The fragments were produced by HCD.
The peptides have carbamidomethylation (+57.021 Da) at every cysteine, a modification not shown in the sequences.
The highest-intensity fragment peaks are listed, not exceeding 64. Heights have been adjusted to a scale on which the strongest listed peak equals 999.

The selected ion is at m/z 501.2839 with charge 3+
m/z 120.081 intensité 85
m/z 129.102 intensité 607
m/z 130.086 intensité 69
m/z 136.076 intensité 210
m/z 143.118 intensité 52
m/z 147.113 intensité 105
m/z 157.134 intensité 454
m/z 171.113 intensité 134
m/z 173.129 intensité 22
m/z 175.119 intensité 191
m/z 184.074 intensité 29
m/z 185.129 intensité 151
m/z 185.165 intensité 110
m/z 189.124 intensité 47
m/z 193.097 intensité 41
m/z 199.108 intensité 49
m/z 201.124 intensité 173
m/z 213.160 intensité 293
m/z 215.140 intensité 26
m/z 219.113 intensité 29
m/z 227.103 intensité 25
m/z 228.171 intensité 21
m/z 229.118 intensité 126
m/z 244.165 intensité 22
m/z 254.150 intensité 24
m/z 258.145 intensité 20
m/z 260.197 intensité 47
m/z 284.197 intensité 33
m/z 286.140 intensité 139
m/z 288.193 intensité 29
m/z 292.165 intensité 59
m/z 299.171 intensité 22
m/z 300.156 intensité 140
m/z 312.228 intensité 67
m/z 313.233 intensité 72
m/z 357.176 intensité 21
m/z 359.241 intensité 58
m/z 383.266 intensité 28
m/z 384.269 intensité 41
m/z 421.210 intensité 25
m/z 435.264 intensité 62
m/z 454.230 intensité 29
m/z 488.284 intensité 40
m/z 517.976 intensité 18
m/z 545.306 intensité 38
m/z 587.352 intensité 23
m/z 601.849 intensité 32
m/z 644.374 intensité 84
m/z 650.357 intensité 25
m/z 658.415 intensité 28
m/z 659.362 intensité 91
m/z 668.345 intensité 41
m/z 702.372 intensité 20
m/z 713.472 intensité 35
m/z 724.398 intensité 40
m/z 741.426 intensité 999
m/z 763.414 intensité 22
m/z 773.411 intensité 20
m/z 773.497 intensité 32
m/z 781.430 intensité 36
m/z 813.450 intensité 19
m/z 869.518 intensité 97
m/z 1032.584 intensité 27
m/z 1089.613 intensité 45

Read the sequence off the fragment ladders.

The precursor appears at m/z 501.2839 with charge 3+; its neutral mass is 1500.830 Da.

From the C-terminus, the y series, with water plus one proton (19.018) as its origin:
y1 175.119: +156.101 = R
y3 359.241: +184.122 = tentatively A + L/I, order unknown
y4 488.284: +129.043 = E
y5 587.352: +99.068 = V
y6 644.374: +57.022 = G
y7 741.426: +97.052 = P
y8 869.518: +128.092 = K
y9 1032.584: +163.066 = Y
y10 1089.613: +57.029 = G
Remainder from the last y ion to MH+: 412.22 = residues not identified by this step

Series: b; read from: N-terminus; start: a proton (1.007):
b2 185.129: +184.122 = tentatively A + L/I, order unknown
b3 300.156: +115.027 = D

Given the precursor mass, the b ion at 300.156 and the y ion at 1089.613 break bonds that are 113.08 apart: L/I

What the steps support is [gap 184.122]DLGYKPGVE[gap 184.122]R; they leave the rest open. Leu and Ile weigh the same, so both are written L.

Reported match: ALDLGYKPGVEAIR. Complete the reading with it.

184.122: AL, 184.121 by calculation
184.122: AI, 184.121 by calculation
Total: 1500.830 Da calculated, 1500.830 Da from the precursor.

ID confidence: 99%
Peak labels: 136.076 = Y immonium; 143.118 = int LG-CO; 157.134 = a2; 171.113 = int LG; 175.119 = y1; 185.129 = b2; 201.124 = int LD-CO; 229.118 = int LD; 254.150 = int PGV; 286.140 = int DLG; 292.165 = int YK; 300.156 = b3; 357.176 = int GVEA; 359.241 = y3; 435.264 = y8++; 454.230 = int PGVEA; 488.284 = y4; 545.306 = y10++; 587.352 = y5; 601.849 = y11++; 644.374 = y6; 650.357 = y12-H2O++; 659.362 = y12++; 724.398 = y7-NH3; 741.426 = y7; 869.518 = y8; 1032.584 = y9; 1089.613 = y10